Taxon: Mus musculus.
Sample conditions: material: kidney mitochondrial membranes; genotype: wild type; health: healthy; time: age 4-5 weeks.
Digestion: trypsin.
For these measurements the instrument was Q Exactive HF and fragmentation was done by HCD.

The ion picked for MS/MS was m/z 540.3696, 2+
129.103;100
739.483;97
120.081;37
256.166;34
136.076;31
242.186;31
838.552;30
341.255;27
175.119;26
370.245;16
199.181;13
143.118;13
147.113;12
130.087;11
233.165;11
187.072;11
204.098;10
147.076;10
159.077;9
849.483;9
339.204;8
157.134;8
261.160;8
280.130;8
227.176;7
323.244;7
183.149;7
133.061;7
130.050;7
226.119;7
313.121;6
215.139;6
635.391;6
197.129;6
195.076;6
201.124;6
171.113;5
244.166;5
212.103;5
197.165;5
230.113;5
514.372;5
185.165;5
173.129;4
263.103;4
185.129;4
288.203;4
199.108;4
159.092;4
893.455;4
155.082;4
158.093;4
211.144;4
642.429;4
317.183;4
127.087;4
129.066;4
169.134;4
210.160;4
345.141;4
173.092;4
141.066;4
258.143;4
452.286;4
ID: IKVPQLILR [high]
Mods: none; Calculated monoisotopic mass: 1078.7226 Da; Explained intensity: 35%; Bond coverage: 6 of 8; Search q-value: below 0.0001; Source protein: Cytochrome P450 4B1 (Cyp4b1, Q64462); Observed mass: 1078.725 Da
Annotation: {"175.12": "y1", "288.20": "y2", "514.37": "y4", "642.43": "y5", "739.48": "y6", "370.25": "y6^2", "838.55": "y7", "242.19": "b2", "341.26": "b3", "158.09": "y1-17", "323.24": "b3-18", "211.14": "b4-17^2", "339.20": "int(PQL)", "452.29": "int(PQLI)"}